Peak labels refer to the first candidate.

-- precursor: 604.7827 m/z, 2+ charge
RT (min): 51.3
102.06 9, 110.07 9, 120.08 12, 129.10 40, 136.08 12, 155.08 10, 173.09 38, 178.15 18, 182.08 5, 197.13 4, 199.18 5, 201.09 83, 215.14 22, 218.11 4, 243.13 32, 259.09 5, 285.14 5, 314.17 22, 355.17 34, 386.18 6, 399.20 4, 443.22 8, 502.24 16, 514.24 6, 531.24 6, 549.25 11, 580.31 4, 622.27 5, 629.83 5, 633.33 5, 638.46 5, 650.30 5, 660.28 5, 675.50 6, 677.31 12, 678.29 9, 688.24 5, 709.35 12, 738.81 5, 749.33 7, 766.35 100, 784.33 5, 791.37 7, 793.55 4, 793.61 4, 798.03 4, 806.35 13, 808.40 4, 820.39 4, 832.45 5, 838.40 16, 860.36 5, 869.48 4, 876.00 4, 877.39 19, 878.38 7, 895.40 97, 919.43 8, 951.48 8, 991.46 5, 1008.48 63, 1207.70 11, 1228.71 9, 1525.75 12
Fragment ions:
218.11  y2
355.17  y3
502.24  y4
766.35  y6
895.40  y7
1008.48  y8
201.09  b2
314.17  b3
443.22  b4
991.46  b8
749.33  y6-NH3
877.39  y7-H2O
878.38  y7-NH3
173.09  a2
215.14  int(EI-CO)
243.13  int(EI)
285.14  int(FH)
386.18  int(TFH)
514.24  int(TFHQ)
549.25  int(YTFH)
102.06  imm E
110.07  imm H
120.08  imm F
136.08  imm Y
Plausible peptides:
1) AEIEYTFHQA (99%)
Mods: none | Elemental formula: C55H77N13O18 | Monoisotopic mass: 1207.5510 Da | Bond coverage: 6 of 9 | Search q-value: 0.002 | Protein match: Protocadherin-1 (PCDH1, Q08174) | Residues: 313-322 | Observed mass: 1207.551 Da | Stretches of unproven order: A1-E2, Y5-T6, Q9-A10

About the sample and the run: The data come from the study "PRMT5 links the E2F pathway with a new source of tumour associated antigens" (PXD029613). The biological material was derived from Homo sapiens. Conditions of this sample: strain: HCT116; material: colon cancer cells. The peptides went into the measurement without being digested by a protease. Acquisition instrument: Orbitrap Fusion Lumos.